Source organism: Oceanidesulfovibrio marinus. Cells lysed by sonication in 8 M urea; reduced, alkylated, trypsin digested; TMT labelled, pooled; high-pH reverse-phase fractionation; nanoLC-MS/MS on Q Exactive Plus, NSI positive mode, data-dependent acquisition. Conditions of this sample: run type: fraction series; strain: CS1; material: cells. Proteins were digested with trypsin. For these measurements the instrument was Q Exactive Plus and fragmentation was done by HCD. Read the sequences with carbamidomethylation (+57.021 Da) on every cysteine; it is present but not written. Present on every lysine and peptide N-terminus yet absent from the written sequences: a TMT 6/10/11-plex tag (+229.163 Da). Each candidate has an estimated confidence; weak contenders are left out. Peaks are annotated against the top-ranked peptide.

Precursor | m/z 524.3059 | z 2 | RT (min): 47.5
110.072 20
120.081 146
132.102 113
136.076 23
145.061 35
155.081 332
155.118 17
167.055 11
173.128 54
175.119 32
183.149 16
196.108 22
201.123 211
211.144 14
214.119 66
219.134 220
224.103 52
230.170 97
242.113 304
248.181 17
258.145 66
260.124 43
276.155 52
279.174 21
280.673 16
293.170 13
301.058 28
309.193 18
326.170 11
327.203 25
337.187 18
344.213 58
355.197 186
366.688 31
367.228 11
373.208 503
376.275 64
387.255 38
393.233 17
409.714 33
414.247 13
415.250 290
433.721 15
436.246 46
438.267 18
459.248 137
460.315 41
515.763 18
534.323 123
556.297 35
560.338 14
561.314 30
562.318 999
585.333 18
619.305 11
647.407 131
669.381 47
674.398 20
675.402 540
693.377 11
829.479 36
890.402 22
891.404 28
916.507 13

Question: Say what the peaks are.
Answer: 132.102: y1 +L; 219.134: y2 +S; 276.155: y3 +G; 373.208: y4 +P; 344.213: b1 +N; 415.250: b2 +A; 562.318: b3 +F; 675.402: b4 +I; 829.479: b6 +PG; 916.507: b7 +S; 201.123: y2-H2O; 258.145: y3-H2O; 355.197: y4-H2O; 387.255: a2; 534.323: a3; 647.407: a4; 145.061: internal GS; 155.081: internal PG; 183.149: internal IP-CO; 211.144: internal IP; 224.103: internal PGS-H2O; 242.113: internal PGS; 120.081: imm. F; 230.170: tag ion

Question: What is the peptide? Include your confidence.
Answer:
- NAFIPGSL (99%)

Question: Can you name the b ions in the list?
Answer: b1, b2, b3, b4, b6 and b7.

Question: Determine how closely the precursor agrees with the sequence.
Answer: Calculated m/z 524.3054 implies an error of +0.9 ppm.